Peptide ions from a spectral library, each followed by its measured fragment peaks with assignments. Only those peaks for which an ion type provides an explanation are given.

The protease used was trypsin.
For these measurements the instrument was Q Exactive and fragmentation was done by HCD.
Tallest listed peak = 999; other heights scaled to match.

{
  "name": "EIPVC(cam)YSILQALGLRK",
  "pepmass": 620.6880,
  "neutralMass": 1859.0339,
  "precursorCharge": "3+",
  "msms": [[136.076, 68, "imm. Y"], [169.134, 459, "int PV-CO"], [171.113, 72, "int LG"], [197.128, 481, "int PV"], [201.123, 150, "int SI"], [215.139, 999, "a2"], [242.150, 95, "int LQ"], [243.134, 121, "b2"], [284.197, 59, "int LGL"], [293.704, 67, "y5^2+"], [296.106, 68, "int C(cam)Y-CO"], [324.101, 61, "int C(cam)Y"], [357.159, 232, "int PVC(cam)"], [411.135, 69, "int C(cam)YS"], [473.320, 388, "y4"], [520.224, 85, "int PVC(cam)Y"], [539.977, 647, "y14^3+"], [549.851, 69, "y10^2+"], [586.403, 273, "y5"], [607.254, 141, "int PVC(cam)YS"], [631.386, 154, "y11^2+"], [657.441, 408, "y6"], [702.888, 62, "y12-NH3^2+"], [711.400, 774, "y12^2+"], [720.339, 227, "int PVC(cam)YSI"], [760.934, 229, "y13^2+"], [785.499, 373, "y7"], [809.461, 853, "y14^2+"], [898.583, 276, "y8"], [1011.673, 78, "y9"], [1098.698, 179, "y10"], [1261.767, 132, "y11"], [1421.794, 144, "y12"]]
}
Match probability: 0.99

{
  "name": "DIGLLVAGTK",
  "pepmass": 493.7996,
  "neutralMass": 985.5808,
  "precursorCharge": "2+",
  "msms": [[72.082, 610, "imm. V"], [74.061, 91, "imm. T"], [84.082, 111, "imm. K-NH3"], [86.097, 991, "imm. L/I"], [88.040, 43, "a1"], [129.103, 163, "y1-H2O"], [130.087, 65, "y1-NH3"], [143.118, 82, "int IG-CO"], [147.113, 116, "y1"], [159.078, 31, "int GT"], [171.113, 51, "int IG"], [201.124, 999, "a2"], [229.118, 168, "b2"], [248.161, 90, "y2"], [284.197, 52, "int IGL"], [286.140, 136, "b3"], [305.183, 74, "y3"], [376.220, 92, "y4"], [399.220, 32, "b4"], [475.289, 96, "y5"], [588.373, 121, "y6"], [758.478, 365, "y8"]]
}
Match probability: 0.99

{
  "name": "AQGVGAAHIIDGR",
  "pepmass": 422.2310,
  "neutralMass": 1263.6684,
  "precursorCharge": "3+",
  "msms": [[101.071, 77, "imm. Q"], [110.072, 303, "imm. H"], [129.066, 84, "int GA"], [129.102, 509, "int GV-CO"], [157.097, 128, "int GV"], [158.092, 74, "y1-NH3"], [172.108, 78, "a2"], [175.119, 302, "y1"], [183.077, 427, "b2-NH3"], [200.103, 453, "b2"], [209.103, 82, "int AH"], [214.118, 146, "int GVG"], [232.140, 999, "y2"], [257.124, 147, "b3"], [337.162, 97, "int GAAH"], [347.167, 113, "y3"], [355.701, 278, "y6^2+"], [391.219, 178, "y7^2+"], [426.735, 98, "y8^2+"], [455.248, 617, "y9^2+"], [460.251, 403, "y4"], [533.294, 541, "y11^2+"], [573.335, 523, "y5"], [588.812, 266, "y12-NH3^2+"], [710.394, 325, "y6"], [781.430, 192, "y7"], [909.490, 215, "y9"]]
}
Match probability: 0.99